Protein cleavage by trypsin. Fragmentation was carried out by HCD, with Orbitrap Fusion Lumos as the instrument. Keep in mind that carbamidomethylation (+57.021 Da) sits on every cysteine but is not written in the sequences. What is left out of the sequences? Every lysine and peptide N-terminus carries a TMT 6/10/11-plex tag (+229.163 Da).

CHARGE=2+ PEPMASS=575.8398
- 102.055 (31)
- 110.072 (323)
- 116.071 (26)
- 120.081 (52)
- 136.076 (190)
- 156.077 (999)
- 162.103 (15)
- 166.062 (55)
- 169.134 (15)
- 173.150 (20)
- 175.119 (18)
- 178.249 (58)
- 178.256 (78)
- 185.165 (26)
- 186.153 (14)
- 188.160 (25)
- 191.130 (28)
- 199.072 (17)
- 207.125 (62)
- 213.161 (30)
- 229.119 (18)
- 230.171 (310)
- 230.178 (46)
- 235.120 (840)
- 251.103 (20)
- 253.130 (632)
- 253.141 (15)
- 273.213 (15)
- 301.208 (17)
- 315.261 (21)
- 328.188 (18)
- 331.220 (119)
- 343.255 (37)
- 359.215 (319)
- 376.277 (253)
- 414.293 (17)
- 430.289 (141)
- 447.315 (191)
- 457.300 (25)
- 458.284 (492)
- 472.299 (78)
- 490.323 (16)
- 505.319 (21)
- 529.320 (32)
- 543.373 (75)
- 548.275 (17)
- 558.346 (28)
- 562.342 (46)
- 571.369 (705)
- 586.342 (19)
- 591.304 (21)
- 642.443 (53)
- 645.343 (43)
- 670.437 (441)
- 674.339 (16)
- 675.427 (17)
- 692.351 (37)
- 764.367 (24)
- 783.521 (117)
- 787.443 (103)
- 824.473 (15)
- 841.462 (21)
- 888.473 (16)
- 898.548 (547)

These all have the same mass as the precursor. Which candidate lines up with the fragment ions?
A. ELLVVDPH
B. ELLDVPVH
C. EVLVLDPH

Option C: EVLVLDPH. The matched b and y ions number 6 for A, 3 for B and 8 for C.

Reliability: 99%
Fragment assignments: 102.055 is E immonium; 110.072 is H immonium; 156.077 is y1; 185.165 is int VL-CO; 213.161 is int VL; 229.119 is int LD; 230.171 is intact tag; 235.120 is y2-H2O; 253.130 is y2; 328.188 is int VLD; 331.220 is a1; 359.215 is b1; 430.289 is a2; 458.284 is b2; 543.373 is a3; 571.369 is b3; 642.443 is a4; 670.437 is b4; 783.521 is b5; 898.548 is b6